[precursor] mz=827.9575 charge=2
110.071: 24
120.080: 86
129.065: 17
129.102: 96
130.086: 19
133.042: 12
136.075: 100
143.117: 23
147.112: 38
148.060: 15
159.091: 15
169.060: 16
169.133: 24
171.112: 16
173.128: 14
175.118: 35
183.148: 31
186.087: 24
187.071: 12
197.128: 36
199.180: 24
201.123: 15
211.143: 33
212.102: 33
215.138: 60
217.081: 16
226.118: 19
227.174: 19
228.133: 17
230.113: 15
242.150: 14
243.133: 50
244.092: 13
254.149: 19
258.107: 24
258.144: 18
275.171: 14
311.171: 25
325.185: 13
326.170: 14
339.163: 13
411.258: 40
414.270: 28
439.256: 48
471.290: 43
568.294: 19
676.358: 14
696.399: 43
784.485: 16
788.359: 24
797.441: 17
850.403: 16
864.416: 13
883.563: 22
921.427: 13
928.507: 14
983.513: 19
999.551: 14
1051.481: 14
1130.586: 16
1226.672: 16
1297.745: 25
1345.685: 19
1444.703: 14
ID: LPVGSAFWTPQPNLK [90%]
Modifications: none
Molecular formula: C79H119N19O20
Calculated monoisotopic mass: 1653.8879 Da
Precursor mass error: +7.6 ppm
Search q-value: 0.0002
Neutral mass: 1653.900 Da
Annotated peaks:
110.071: 24 [none]
120.080: 86 [imm. F]
129.065: 17 [none]
129.102: 96 [y1-H2O]
130.086: 19 [y1-NH3]
133.042: 12 [none]
136.075: 100 [none]
143.117: 23 [none]
147.112: 38 [y1]
148.060: 15 [none]
159.091: 15 [imm. W]
169.060: 16 [none]
169.133: 24 [none]
171.112: 16 [none]
173.128: 14 [none]
175.118: 35 [none]
183.148: 31 [a2]
186.087: 24 [none]
187.071: 12 [none]
197.128: 36 [none]
199.180: 24 [none]
201.123: 15 [none]
211.143: 33 [b2]
212.102: 33 [none]
215.138: 60 [none]
217.081: 16 [none]
226.118: 19 [none]
227.174: 19 [none]
228.133: 17 [none]
230.113: 15 [none]
242.150: 14 [none]
243.133: 50 [none]
244.092: 13 [none]
254.149: 19 [internal PVG]
258.107: 24 [none]
258.144: 18 [none]
275.171: 14 [none]
311.171: 25 [none]
325.185: 13 [internal PNL]
326.170: 14 [none]
339.163: 13 [none]
411.258: 40 [none]
414.270: 28 [none]
439.256: 48 [none]
471.290: 43 [y4]
568.294: 19 [none]
676.358: 14 [none]
696.399: 43 [y6]
784.485: 16 [none]
788.359: 24 [none]
797.441: 17 [y7]
850.403: 16 [none]
864.416: 13 [none]
883.563: 22 [none]
921.427: 13 [none]
928.507: 14 [none]
983.513: 19 [y8]
999.551: 14 [none]
1051.481: 14 [none]
1130.586: 16 [y9]
1226.672: 16 [none]
1297.745: 25 [none]
1345.685: 19 [y12]
1444.703: 14 [none]

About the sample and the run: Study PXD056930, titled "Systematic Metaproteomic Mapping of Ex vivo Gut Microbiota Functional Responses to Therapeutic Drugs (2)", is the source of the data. Recorded for this sample: organism: human gut metagenome; material: feces (ex vivo cultured gut microbiota). For digestion, trypsin was used. Setup: Orbitrap Exploris 480, HCD.